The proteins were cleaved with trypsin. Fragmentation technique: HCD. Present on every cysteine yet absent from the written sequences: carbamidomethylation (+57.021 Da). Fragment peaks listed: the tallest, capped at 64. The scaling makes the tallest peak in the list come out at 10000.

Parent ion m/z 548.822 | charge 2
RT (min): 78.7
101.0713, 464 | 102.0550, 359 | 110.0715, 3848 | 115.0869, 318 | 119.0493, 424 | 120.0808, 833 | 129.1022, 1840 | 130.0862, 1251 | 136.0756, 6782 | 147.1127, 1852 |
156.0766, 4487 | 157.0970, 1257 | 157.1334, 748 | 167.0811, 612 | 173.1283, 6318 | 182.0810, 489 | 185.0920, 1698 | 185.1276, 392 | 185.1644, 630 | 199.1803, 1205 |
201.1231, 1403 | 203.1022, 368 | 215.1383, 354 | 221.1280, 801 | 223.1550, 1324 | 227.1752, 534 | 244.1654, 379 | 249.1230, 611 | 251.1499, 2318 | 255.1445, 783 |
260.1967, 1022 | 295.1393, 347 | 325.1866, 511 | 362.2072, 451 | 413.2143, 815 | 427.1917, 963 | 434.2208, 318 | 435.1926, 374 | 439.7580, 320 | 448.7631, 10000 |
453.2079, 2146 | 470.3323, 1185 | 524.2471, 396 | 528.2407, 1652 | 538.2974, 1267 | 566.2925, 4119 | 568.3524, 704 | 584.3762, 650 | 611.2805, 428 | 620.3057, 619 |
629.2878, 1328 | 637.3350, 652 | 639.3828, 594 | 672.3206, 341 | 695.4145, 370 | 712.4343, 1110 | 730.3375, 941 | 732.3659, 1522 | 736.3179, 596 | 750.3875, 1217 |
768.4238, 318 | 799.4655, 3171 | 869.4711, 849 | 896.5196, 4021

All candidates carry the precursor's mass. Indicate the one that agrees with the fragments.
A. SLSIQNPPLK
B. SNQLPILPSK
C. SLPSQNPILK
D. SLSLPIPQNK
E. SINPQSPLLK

Choose C, SLPSQNPILK. Matched fragment ions of the b and y series: 6 for A, 1 for B, 9 for C, 4 for D and 6 for E.

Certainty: high, 99%
Fragment matches: {"y1": 147.11, "y2": 260.20, "y4": 470.33, "y5": 584.38, "y6": 712.43, "y7": 799.47, "y8": 896.52, "y8 2+": 448.76, "b2": 201.12, "y1-H2O": 129.10, "y1-NH3": 130.09, "y6-NH3": 695.41, "y8-H2O 2+": 439.76, "a2": 173.13, "internal-NPI": 325.19, "internal-PSQN": 427.19, "internal-PSQNP": 524.25, "Q immonium": 101.07}